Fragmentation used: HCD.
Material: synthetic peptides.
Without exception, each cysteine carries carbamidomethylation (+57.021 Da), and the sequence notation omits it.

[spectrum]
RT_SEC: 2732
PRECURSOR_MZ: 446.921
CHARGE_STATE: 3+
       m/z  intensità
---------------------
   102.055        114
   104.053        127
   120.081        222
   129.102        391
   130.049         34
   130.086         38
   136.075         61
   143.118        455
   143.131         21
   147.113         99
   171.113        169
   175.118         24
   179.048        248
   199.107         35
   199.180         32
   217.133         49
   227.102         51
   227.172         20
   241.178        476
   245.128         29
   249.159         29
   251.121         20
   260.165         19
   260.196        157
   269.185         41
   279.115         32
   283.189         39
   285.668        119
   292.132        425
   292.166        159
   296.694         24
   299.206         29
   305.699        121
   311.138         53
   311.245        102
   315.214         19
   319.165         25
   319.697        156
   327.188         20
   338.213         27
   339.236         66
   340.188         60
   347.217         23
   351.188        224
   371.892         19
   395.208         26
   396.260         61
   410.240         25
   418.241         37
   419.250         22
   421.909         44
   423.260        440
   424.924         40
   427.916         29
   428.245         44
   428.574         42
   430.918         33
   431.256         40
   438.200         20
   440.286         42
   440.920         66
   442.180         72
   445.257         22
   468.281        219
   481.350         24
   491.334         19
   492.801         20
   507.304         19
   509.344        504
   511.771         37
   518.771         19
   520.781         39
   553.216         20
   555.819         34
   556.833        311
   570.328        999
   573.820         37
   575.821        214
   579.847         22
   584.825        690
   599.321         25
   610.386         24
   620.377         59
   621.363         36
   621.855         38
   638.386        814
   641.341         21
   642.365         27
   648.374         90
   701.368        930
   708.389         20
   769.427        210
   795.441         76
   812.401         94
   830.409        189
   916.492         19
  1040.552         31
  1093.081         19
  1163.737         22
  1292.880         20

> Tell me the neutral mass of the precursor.
Computed: 1337.741 Da. Method: (m/z − 1.00728) × 3.

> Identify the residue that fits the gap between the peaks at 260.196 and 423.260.
That is a gap of 163.064, so it matches tyrosine (Y) (residue mass 163.063).

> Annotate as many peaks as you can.
147.113 [y1] | 260.196 [y2] | 423.260 [y3] | 570.328 [y4] | 285.668 [y4(2+)] | 701.368 [y5] | 351.188 [y5(2+)] | 830.409 [y6] | 1040.552 [y8] | 520.781 [y8(2+)] | 584.825 [y9(2+)] | 427.916 [y10(3+)] | 171.113 [b2] | 299.206 [b3] | 396.260 [b4] | 509.344 [b5] | 638.386 [b6] | 319.697 [b6(2+)] | 769.427 [b7] | 916.492 [b8] | 129.102 [y1-H2O] | 130.086 [y1-NH3] | 812.401 [y6-H2O] | 511.771 [y8-H2O(2+)] | 575.821 [y9-H2O(2+)] | 491.334 [b5-H2O] | 620.377 [b6-H2O] | 621.363 [b6-NH3] | 143.118 [a2] | 481.350 [a5] | 440.920 [prec-H2O(3+)] | 251.121 [internal MF-CO] | 279.115 [internal MF] | 311.138 [internal FY] | 339.236 [internal LKP] | 340.188 [internal PIE] | 442.180 [internal MFY] | 468.281 [internal KPIE] | 102.055 [Imm-E] | 104.053 [Imm-M] | 120.081 [Imm-F] | 136.075 [Imm-Y]

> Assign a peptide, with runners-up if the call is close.
GLKPIEMFYLK, probability 99%